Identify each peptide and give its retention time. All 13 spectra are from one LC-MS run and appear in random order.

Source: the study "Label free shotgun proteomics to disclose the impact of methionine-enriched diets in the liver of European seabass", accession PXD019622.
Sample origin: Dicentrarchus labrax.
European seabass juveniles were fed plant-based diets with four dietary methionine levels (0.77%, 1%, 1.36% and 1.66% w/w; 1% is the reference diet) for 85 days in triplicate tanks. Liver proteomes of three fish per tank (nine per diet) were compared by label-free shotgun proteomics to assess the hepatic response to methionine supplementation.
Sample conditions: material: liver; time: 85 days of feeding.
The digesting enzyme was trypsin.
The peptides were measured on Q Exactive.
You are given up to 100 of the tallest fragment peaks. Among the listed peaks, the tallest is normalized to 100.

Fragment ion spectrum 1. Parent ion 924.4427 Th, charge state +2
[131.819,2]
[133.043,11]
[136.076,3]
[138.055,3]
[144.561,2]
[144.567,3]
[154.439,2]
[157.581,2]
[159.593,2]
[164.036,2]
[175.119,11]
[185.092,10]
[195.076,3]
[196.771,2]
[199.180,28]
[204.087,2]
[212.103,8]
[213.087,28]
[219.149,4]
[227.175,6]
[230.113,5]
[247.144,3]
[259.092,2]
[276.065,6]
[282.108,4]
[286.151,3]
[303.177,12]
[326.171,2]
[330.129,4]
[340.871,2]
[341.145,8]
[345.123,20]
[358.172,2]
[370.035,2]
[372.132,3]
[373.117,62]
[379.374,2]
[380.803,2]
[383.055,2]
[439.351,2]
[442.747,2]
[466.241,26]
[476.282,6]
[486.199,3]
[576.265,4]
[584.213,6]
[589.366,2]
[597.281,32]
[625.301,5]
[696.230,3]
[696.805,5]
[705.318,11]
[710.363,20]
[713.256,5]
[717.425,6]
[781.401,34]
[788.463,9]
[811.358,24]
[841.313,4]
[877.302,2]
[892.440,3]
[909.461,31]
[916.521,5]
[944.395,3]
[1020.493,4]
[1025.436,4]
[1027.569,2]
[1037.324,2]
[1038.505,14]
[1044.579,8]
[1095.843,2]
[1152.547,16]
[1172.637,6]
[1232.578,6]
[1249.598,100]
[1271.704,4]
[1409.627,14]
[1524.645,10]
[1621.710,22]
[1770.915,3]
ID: LIPDC[Carbamidomethyl]PNEQALMYQR, very strong
Fragment matches: 175.12 -> y1, 303.18 -> y2, 466.24 -> y3, 597.28 -> y4, 710.36 -> y5, 781.40 -> y6, 909.46 -> y7, 1038.51 -> y8, 1152.55 -> y9, 1249.60 -> y10, 625.30 -> y10++, 1409.63 -> y11, 705.32 -> y11++, 1524.65 -> y12, 1621.71 -> y13, 811.36 -> y13++, 227.18 -> b2, 286.15 -> y2-NH3, 892.44 -> y7-NH3, 1020.49 -> y8-H2O, 1232.58 -> y10-NH3, 696.81 -> y11-NH3++, 199.18 -> a2, 185.09 -> internal PD-CO, 212.10 -> internal PN, 213.09 -> internal PD, 276.07 -> internal DC[Carbamidomethyl], 326.17 -> internal IPD, 341.15 -> internal PNE, 372.13 -> internal C[Carbamidomethyl]PN, 373.12 -> internal PDC[Carbamidomethyl], 486.20 -> internal IPDC[Carbamidomethyl], 584.21 -> internal PDC[Carbamidomethyl]PN, 713.26 -> internal PDC[Carbamidomethyl]PNE, 133.04 -> immonium C(cam), 136.08 -> immonium Y
Elution time: 81.4 minutes

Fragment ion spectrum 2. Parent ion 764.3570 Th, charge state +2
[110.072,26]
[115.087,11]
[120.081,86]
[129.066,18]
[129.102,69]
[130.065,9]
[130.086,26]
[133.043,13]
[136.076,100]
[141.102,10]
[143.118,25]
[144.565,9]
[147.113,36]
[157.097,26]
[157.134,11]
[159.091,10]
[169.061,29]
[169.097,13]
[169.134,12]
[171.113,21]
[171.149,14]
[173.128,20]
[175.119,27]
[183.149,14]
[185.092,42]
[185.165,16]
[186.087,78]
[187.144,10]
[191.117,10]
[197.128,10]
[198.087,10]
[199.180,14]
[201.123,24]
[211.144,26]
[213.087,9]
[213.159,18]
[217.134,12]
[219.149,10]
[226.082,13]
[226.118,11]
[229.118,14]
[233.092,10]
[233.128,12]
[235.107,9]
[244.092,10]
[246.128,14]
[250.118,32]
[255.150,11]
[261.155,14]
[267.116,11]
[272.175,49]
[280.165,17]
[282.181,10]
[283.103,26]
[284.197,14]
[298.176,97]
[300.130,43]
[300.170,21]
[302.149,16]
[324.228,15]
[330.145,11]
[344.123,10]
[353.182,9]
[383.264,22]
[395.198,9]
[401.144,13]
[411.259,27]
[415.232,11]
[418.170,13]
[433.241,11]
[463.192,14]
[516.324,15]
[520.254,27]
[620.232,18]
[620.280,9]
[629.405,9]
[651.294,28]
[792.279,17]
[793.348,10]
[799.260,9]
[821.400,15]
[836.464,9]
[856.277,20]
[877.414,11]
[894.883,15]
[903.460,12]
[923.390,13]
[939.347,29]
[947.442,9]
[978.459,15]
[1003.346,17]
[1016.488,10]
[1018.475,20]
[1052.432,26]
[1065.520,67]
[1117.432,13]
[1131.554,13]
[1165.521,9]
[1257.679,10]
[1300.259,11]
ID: GQNYPFGIMGMANK, very strong
Fragment matches: 147.11 -> y1, 261.16 -> y2, 520.25 -> y5, 651.29 -> y6, 821.40 -> y8, 1065.52 -> y10, 186.09 -> b2, 300.13 -> b3, 463.19 -> b4, 877.41 -> b8, 129.10 -> y1-H2O, 130.09 -> y1-NH3, 169.06 -> b2-NH3, 283.10 -> b3-NH3, 302.15 -> internal PFG, 415.23 -> internal PFGI, 120.08 -> immonium F, 136.08 -> immonium Y
Elution time: 99.9 minutes

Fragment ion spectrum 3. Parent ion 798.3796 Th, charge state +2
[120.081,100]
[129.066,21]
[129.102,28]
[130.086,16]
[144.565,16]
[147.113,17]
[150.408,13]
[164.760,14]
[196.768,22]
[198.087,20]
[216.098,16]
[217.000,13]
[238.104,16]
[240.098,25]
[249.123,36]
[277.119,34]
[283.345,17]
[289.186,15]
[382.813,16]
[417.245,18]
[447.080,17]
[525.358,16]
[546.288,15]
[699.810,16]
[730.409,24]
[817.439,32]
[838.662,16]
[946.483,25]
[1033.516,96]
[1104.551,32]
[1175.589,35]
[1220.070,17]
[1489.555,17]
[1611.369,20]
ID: FEGSAASESALEQAAK, very strong
Fragment matches: 147.11 -> y1, 289.19 -> y3, 417.25 -> y4, 546.29 -> y5, 730.41 -> y7, 817.44 -> y8, 946.48 -> y9, 1033.52 -> y10, 1104.55 -> y11, 1175.59 -> y12, 277.12 -> b2, 129.10 -> y1-H2O, 130.09 -> y1-NH3, 249.12 -> a2, 198.09 -> internal GSA-H2O, 216.10 -> internal GSA, 120.08 -> immonium F
Elution time: 56.7 minutes

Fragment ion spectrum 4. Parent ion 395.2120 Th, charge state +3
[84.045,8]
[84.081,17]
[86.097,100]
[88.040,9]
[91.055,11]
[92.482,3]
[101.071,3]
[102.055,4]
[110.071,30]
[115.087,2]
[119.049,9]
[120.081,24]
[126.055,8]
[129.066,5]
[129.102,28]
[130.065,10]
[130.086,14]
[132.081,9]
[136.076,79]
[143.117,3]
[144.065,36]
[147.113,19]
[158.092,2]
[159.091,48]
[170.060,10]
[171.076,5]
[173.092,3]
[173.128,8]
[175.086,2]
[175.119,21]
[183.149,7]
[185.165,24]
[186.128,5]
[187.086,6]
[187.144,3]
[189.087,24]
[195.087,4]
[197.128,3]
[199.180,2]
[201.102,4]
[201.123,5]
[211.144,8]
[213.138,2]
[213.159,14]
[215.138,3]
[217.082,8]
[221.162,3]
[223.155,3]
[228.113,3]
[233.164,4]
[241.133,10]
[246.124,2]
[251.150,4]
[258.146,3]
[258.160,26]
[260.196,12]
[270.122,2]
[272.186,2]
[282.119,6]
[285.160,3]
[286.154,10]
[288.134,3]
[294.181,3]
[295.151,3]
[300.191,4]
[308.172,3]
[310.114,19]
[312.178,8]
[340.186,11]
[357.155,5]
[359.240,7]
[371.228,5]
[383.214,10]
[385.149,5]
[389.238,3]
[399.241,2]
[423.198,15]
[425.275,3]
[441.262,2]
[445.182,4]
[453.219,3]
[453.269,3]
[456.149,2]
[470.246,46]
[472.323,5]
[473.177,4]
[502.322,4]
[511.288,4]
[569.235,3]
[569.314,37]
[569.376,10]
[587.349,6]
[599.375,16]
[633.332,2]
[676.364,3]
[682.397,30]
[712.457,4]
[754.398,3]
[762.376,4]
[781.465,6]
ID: DTWVLVSAHR, very strong
Fragment matches: 175.12 -> y1, 312.18 -> y2, 383.21 -> y3, 470.25 -> y4, 569.31 -> y5, 285.16 -> y5++, 682.40 -> y6, 781.47 -> y7, 217.08 -> b2, 158.09 -> y1-NH3, 295.15 -> y2-NH3, 453.22 -> y4-NH3, 385.15 -> b3-H2O, 88.04 -> a1, 189.09 -> a2, 258.15 -> internal VSA, 300.19 -> internal LVS, 371.23 -> internal LVSA, 399.24 -> internal WVL, 86.10 -> immonium L/I, 110.07 -> immonium H, 159.09 -> immonium W
Elution time: 63.9 minutes

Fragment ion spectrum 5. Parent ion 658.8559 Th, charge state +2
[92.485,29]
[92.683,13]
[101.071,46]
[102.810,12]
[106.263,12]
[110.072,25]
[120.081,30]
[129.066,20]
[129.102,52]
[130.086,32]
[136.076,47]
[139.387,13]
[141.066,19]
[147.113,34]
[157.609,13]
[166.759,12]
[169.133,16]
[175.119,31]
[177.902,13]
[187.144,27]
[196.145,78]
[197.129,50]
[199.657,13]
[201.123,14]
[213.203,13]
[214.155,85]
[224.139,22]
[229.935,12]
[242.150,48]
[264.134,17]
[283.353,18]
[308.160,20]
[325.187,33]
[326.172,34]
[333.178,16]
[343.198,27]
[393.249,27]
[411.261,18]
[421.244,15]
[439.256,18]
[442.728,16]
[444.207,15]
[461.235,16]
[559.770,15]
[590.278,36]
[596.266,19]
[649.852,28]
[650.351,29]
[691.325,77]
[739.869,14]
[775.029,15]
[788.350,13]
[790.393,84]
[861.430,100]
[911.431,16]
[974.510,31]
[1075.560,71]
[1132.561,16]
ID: QLTLAVTEQGEK, very strong
Fragment matches: 147.11 -> y1, 333.18 -> y3, 461.24 -> y4, 590.28 -> y5, 691.33 -> y6, 790.39 -> y7, 861.43 -> y8, 974.51 -> y9, 1075.56 -> y10, 242.15 -> b2, 343.20 -> b3, 129.10 -> y1-H2O, 130.09 -> y1-NH3, 444.21 -> y4-NH3, 224.14 -> b2-H2O, 325.19 -> b3-H2O, 326.17 -> b3-NH3, 439.26 -> b4-NH3, 101.07 -> a1, 214.16 -> a2, 649.85 -> prec-H2O++, 201.12 -> internal VT, 650.35 -> prec-H2O++ iso1
Elution time: 53.2 minutes

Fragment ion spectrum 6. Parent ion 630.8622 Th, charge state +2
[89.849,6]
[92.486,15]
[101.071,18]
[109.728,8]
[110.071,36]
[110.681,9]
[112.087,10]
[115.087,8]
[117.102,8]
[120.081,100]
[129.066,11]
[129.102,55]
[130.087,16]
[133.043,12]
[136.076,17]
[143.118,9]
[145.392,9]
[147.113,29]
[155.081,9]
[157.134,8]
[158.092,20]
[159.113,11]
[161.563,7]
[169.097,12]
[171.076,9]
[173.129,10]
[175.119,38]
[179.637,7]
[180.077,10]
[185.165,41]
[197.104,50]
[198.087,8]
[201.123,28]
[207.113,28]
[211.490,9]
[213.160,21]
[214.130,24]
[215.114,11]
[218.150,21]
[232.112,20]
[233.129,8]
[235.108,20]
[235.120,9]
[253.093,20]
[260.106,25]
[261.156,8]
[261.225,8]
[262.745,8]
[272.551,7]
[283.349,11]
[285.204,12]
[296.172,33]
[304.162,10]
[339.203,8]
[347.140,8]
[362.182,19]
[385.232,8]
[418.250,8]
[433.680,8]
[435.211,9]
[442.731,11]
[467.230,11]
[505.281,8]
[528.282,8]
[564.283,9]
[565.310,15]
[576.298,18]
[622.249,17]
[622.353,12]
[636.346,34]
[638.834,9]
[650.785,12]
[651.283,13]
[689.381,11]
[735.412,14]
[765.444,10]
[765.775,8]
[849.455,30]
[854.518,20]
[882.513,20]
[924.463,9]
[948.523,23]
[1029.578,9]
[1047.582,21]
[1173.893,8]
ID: GRVVNVASVFGR, very strong
Fragment matches: 175.12 -> y1, 565.31 -> y5, 636.35 -> y6, 735.41 -> y7, 849.46 -> y8, 948.52 -> y9, 1047.58 -> y10, 214.13 -> b2, 882.51 -> b9, 1029.58 -> b10, 158.09 -> y1-NH3, 215.11 -> y2-NH3, 362.18 -> y3-NH3, 197.10 -> b2-NH3, 296.17 -> b3-NH3, 285.20 -> a3, 854.52 -> a9, 622.35 -> prec-NH3++, 112.09 -> immonium R-NH3, 120.08 -> immonium F
Elution time: 60.2 minutes

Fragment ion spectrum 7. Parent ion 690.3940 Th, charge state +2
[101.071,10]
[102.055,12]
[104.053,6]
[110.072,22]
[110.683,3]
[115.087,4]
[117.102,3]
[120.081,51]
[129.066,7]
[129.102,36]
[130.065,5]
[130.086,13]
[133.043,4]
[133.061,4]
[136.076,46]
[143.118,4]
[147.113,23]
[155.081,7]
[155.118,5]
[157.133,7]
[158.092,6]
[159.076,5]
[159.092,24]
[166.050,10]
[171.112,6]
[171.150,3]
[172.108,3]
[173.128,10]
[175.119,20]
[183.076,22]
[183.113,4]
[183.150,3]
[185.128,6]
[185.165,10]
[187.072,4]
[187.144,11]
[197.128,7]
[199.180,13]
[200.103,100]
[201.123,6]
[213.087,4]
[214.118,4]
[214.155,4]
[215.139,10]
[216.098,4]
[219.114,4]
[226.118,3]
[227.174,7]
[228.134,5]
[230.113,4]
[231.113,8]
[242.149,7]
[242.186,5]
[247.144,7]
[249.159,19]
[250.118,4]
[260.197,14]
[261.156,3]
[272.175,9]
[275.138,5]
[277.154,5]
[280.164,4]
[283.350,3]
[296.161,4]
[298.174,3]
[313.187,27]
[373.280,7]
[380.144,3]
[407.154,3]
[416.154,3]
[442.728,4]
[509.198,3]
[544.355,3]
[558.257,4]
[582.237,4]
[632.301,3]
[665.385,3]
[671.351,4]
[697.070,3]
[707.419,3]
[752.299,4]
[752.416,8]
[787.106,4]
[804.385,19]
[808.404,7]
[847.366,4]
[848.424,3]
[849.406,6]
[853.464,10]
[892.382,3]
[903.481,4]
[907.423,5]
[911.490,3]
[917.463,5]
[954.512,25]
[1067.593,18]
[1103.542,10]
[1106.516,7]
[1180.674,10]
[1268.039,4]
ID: AQLLTTSYELLK, very strong
Fragment matches: 147.11 -> y1, 260.20 -> y2, 373.28 -> y3, 665.39 -> y5, 752.42 -> y6, 853.46 -> y7, 954.51 -> y8, 1067.59 -> y9, 1180.67 -> y10, 200.10 -> b2, 313.19 -> b3, 129.10 -> y1-H2O, 130.09 -> y1-NH3, 242.19 -> y2-H2O, 183.08 -> b2-NH3, 296.16 -> b3-NH3, 172.11 -> a2, 380.14 -> internal SYE, 101.07 -> immonium Q, 102.06 -> immonium E, 136.08 -> immonium Y
Elution time: 99.6 minutes

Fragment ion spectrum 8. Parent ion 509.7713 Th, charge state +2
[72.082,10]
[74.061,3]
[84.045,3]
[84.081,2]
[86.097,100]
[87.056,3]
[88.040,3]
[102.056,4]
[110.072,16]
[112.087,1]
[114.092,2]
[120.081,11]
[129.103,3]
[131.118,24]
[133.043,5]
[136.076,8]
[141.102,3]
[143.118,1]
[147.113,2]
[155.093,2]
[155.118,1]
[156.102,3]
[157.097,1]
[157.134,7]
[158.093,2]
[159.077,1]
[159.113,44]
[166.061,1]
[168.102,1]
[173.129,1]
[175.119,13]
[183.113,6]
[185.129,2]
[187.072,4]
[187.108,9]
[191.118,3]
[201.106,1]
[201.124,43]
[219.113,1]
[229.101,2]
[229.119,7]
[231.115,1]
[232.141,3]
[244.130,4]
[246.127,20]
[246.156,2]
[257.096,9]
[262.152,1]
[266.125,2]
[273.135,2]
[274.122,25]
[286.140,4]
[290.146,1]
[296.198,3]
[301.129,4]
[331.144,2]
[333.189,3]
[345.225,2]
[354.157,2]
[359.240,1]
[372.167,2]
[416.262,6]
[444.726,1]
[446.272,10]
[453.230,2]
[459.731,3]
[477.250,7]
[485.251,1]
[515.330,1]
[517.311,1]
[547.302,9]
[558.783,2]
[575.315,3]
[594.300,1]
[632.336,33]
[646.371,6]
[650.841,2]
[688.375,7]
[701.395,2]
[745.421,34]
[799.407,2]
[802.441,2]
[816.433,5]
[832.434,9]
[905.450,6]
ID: IC[Carbamidomethyl]LGESLAR, very strong
Fragment matches: 175.12 -> y1, 246.16 -> y2, 359.24 -> y3, 446.27 -> y4, 575.32 -> y5, 632.34 -> y6, 745.42 -> y7, 905.45 -> y8, 453.23 -> y8++, 274.12 -> b2, 158.09 -> y1-NH3, 246.13 -> a2, 157.13 -> internal LA-CO, 159.08 -> internal GE-CO, 173.13 -> internal SL-CO, 183.11 -> internal SL-H2O, 185.13 -> internal LA, 187.07 -> internal GE, 201.12 -> internal SL, 331.14 -> internal C[Carbamidomethyl]LG, 84.05 -> immonium E-H2O, 86.10 -> immonium L/I, 102.06 -> immonium E, 112.09 -> immonium R-NH3, 133.04 -> immonium C(cam)
Elution time: 55.4 minutes

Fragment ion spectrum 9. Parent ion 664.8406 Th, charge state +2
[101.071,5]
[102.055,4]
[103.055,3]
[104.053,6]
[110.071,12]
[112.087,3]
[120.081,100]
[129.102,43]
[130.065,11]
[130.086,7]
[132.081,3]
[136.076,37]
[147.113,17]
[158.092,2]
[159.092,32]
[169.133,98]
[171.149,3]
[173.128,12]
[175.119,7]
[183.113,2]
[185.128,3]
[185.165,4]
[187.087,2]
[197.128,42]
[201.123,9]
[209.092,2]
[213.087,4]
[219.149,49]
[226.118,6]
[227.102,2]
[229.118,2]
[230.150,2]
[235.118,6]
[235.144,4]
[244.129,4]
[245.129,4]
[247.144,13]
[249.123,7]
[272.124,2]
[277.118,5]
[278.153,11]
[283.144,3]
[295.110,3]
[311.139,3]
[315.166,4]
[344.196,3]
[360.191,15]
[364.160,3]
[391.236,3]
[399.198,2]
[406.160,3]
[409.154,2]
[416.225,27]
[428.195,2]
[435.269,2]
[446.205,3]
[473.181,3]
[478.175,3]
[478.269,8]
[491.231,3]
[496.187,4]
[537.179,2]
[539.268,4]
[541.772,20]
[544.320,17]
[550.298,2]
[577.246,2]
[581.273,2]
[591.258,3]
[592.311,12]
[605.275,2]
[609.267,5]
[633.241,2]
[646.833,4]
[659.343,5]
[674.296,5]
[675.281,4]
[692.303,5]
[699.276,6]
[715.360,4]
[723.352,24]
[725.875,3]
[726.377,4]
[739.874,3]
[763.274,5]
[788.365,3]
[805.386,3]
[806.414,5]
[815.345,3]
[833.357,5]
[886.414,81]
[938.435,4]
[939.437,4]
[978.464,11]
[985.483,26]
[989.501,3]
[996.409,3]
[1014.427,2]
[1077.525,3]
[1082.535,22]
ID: VFPVYMNSLMK, very strong
Fragment matches: 147.11 -> y1, 278.15 -> y2, 391.24 -> y3, 478.27 -> y4, 592.31 -> y5, 723.35 -> y6, 886.41 -> y7, 985.48 -> y8, 1082.54 -> y9, 541.77 -> y9++, 247.14 -> b2, 344.20 -> b3, 938.44 -> b8, 129.10 -> y1-H2O, 130.09 -> y1-NH3, 219.15 -> a2, 169.13 -> internal PV-CO, 173.13 -> internal SL-CO, 183.11 -> internal SL-H2O, 197.13 -> internal PV, 201.12 -> internal SL, 245.13 -> internal FP, 295.11 -> internal YM, 315.17 -> internal NSL, 360.19 -> internal PVY, 409.15 -> internal YMN, 446.21 -> internal MNSL, 491.23 -> internal PVYM, 496.19 -> internal YMNS, 605.28 -> internal PVYMN, 692.30 -> internal PVYMNS, 104.05 -> immonium M, 120.08 -> immonium F, 136.08 -> immonium Y, 939.44 -> b8 iso1
Elution time: 106.6 minutes

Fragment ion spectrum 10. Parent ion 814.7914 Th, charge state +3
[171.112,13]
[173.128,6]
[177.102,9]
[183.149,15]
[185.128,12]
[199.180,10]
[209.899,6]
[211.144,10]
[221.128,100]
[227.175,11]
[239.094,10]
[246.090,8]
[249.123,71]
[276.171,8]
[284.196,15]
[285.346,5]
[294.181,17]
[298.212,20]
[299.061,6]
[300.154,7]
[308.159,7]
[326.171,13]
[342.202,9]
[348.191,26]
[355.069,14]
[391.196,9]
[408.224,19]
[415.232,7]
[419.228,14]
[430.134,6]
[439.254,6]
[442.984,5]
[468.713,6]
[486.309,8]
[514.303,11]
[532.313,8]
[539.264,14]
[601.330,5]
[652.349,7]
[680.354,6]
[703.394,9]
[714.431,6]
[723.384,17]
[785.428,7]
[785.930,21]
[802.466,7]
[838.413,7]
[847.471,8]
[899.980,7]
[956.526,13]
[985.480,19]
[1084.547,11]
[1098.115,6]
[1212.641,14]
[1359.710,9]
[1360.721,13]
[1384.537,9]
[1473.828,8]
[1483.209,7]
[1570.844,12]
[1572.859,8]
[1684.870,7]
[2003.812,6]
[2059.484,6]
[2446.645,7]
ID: TFVALILDPIFKVFDAIMNFK, very strong
Fragment matches: 294.18 -> y2, 408.22 -> y3, 539.26 -> y4, 652.35 -> y5, 723.38 -> y6, 838.41 -> y7, 985.48 -> y8, 1084.55 -> y9, 1212.64 -> y10, 1359.71 -> y11, 680.35 -> y11++, 785.43 -> y13++, 1684.87 -> y14, 249.12 -> b2, 348.19 -> b3, 419.23 -> b4, 532.31 -> b5, 276.17 -> y2-H2O, 391.20 -> y3-NH3, 514.30 -> b5-H2O, 221.13 -> a2, 171.11 -> internal VA, 183.15 -> internal PI-CO, 185.13 -> internal AL, 199.18 -> internal LI-CO, 211.14 -> internal PI, 227.18 -> internal LI, 246.09 -> internal MN, 284.20 -> internal VAL, 298.21 -> internal ALI, 300.15 -> internal DAI, 326.17 -> internal LDP, 342.20 -> internal ILD, 439.25 -> internal ILDP, 486.31 -> internal PIFK, 1360.72 -> y11 iso1
Elution time: 158.7 minutes

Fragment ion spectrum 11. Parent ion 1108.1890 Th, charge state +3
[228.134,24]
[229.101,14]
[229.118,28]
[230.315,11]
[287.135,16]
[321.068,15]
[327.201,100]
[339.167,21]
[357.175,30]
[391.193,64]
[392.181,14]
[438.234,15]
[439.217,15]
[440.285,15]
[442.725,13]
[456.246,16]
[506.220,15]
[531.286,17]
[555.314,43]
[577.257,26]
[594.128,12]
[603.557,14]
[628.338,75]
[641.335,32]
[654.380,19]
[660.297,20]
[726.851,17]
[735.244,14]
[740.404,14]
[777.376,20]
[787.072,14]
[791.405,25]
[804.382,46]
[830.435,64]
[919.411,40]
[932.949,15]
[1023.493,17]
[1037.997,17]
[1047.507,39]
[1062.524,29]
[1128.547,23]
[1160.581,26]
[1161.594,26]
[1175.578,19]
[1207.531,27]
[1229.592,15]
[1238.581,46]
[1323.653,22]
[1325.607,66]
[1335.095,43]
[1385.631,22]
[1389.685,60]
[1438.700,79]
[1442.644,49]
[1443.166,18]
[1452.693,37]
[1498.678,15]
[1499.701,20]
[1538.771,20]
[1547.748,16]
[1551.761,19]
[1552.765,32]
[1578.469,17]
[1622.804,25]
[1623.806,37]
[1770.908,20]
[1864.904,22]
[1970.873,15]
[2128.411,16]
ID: VVQLDVC[Carbamidomethyl]C[Carbamidomethyl]EQQVNQAVEYIKDNLADSER, very strong
Fragment matches: 391.19 -> y3, 506.22 -> y4, 577.26 -> y5, 804.38 -> y7, 919.41 -> y8, 1047.51 -> y9, 1160.58 -> y10, 1323.65 -> y11, 1452.69 -> y12, 726.85 -> y12++, 1551.76 -> y13, 1622.80 -> y14, 1864.90 -> y16, 932.95 -> y16++, 1335.10 -> y22++, 1498.68 -> y25++, 327.20 -> b3, 440.29 -> b4, 555.31 -> b5, 654.38 -> b6, 287.14 -> y2-NH3, 1038.00 -> y18-NH3++, 357.18 -> internal QLD, 392.18 -> internal VEY, 456.25 -> internal VQLD, 1552.77 -> y13 iso1, 1623.81 -> y14 iso1
Elution time: 141.9 minutes

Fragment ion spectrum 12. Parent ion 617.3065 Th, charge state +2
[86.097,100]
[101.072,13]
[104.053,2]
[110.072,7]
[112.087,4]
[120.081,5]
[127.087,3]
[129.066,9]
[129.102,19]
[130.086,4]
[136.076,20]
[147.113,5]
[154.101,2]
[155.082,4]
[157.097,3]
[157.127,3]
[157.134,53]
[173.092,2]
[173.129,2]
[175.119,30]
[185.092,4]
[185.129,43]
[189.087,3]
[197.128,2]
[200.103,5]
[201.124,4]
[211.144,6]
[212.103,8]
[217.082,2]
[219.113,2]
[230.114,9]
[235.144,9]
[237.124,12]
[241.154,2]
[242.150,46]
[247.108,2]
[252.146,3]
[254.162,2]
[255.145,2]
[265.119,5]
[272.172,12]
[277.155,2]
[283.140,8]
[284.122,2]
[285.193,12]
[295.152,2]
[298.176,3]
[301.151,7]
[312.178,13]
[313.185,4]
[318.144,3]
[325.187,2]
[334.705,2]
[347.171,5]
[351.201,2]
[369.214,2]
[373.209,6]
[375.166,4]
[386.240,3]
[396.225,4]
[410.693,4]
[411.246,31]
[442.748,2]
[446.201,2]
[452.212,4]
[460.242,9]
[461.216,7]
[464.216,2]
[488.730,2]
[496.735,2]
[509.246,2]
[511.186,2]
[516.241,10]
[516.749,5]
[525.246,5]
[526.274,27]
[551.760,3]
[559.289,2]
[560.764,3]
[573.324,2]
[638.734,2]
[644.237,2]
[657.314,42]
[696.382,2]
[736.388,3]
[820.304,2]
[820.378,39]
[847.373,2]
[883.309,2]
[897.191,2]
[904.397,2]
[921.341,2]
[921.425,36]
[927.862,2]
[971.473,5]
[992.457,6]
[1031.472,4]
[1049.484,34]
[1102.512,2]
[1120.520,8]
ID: LAGATYMDVHR, very strong
Fragment matches: 175.12 -> y1, 312.18 -> y2, 411.25 -> y3, 526.27 -> y4, 657.31 -> y5, 820.38 -> y6, 410.69 -> y6++, 921.43 -> y7, 461.22 -> y7++, 992.46 -> y8, 496.74 -> y8++, 1049.48 -> y9, 525.25 -> y9++, 1120.52 -> y10, 560.76 -> y10++, 185.13 -> b2, 242.15 -> b3, 313.19 -> b4, 295.15 -> y2-NH3, 509.25 -> y4-NH3, 904.40 -> y7-NH3, 452.21 -> y7-H2O++, 1031.47 -> y9-H2O, 516.24 -> y9-H2O++, 1102.51 -> y10-H2O, 551.76 -> y10-H2O++, 396.23 -> b5-H2O, 559.29 -> b6-H2O, 157.13 -> a2, 285.19 -> a4, 101.07 -> internal AG-CO, 129.07 -> internal AG, 155.08 -> internal AT-H2O, 173.09 -> internal AT, 200.10 -> internal AGA, 212.10 -> internal GAT-H2O, 230.11 -> internal GAT, 237.12 -> internal TY-CO, 247.11 -> internal TY-H2O, 265.12 -> internal TY, 301.15 -> internal AGAT, 511.19 -> internal TYMD, 86.10 -> immonium L/I, 104.05 -> immonium M, 110.07 -> immonium H, 112.09 -> immonium R-NH3, 136.08 -> immonium Y
Elution time: 36.4 minutes

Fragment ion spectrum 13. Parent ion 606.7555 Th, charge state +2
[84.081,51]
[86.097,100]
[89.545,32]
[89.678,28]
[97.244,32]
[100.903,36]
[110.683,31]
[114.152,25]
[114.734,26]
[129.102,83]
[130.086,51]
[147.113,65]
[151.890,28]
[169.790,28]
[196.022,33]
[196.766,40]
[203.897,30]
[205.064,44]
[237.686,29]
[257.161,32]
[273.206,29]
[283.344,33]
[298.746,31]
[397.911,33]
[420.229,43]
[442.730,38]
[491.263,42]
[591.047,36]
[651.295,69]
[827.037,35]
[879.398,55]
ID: M[Oxidation]GEEVC[Carbamidomethyl]AC[Carbamidomethyl]IK, very strong
Fragment matches: 147.11 -> y1, 420.23 -> y3, 491.26 -> y4, 651.30 -> y5, 879.40 -> y7, 205.06 -> b2, 129.10 -> y1-H2O, 130.09 -> y1-NH3, 84.08 -> immonium K-NH3, 86.10 -> immonium L/I
Elution time: 32.1 minutes